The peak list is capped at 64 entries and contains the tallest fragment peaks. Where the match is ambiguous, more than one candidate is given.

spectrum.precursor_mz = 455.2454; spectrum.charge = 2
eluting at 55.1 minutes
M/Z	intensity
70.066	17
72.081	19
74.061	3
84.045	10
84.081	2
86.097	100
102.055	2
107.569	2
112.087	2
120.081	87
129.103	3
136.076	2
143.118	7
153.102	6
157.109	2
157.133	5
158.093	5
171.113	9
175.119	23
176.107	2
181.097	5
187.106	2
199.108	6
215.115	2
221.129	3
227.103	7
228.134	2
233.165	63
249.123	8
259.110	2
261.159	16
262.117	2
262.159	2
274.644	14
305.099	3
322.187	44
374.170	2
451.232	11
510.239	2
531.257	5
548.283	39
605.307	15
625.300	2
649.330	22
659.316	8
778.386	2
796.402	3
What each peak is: 175.119 y1 +R | 322.187 y2 +F | 451.232 y3 +E | 548.283 y4 +P | 274.644 y4 2+ | 649.330 y5 +T | 796.402 y6 +F | 261.159 b2 +LF | 157.109 y1-H2O | 158.093 y1-NH3 | 531.257 y4-NH3 | 778.386 y6-H2O | 233.165 a2 | 171.113 internal-TP-CO | 181.097 internal-TP-H2O | 199.108 internal-TP | 221.129 internal-FT-CO | 227.103 internal-PE | 249.123 internal-FT | 374.170 internal-PEF | 70.066 immonium P | 74.061 immonium T | 84.045 immonium E-H2O | 86.097 immonium L/I | 102.055 immonium E | 112.087 immonium R-NH3 | 120.081 immonium F
Call: LFTPEFR, 0.99
Calculated monoisotopic mass: 908.4756 Da | Error: +0.7 ppm | Explained intensity: 85% | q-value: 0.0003 | Neutral mass: 908.476 Da

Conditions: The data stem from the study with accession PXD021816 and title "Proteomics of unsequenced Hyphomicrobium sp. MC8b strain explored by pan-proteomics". Sample from Hyphomicrobium sp. MC8b. Recorded for this sample: strain: MC8b; material: cells; medium: mineral minimal medium; time: exponential phase; genome: PRJEB40967. The sample was digested using trypsin. Mass spectrometer: Q Exactive HF.